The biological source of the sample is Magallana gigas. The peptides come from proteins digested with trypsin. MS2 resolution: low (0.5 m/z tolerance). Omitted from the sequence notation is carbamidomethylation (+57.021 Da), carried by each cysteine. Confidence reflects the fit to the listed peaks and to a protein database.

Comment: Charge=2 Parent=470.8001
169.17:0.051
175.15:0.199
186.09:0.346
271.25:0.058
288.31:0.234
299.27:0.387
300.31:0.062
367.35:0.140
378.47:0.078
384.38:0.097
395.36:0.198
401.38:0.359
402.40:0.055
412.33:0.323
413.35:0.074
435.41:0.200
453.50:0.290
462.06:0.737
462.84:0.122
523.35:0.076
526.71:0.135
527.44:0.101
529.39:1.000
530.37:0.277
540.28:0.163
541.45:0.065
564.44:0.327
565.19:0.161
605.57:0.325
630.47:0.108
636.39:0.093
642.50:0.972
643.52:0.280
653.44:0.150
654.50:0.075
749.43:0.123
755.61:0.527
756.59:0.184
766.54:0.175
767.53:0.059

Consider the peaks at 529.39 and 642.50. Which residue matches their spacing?
The gap equals 113.11 and corresponds to leucine or isoleucine (L/I), which has a residue mass of 113.08.

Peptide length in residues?
A total of 8 residues.

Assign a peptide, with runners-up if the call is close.
ANLLQIIR [99%]

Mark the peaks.
169.17: b2-NH3, 175.15: y1, 186.09: b2, 288.31: y2, 299.27: b3, 378.47: y6++, 384.38: y3-NH3 or a4, 395.36: b4-NH3, 401.38: y3, 402.40: y3 M+1, 412.33: b4, 413.35: b4 M+1, 435.41: y7++, 462.06: precursor-H2O++, 523.35: b5-NH3, 529.39: y4, 530.37: y4 M+1, 540.28: b5, 541.45: b5 M+1, 636.39: b6-NH3, 642.50: y5, 643.52: y5 M+1, 653.44: b6, 654.50: b6 M+1, 749.43: b7-NH3, 755.61: y6, 756.59: y6 M+1, 766.54: b7, 767.53: b7 M+1

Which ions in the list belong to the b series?
b2, b3, b4, b5, b6 and b7.

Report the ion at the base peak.
Ion y4 is the peak at m/z 529.39: the last 4 residues (QIIR), charge 1+.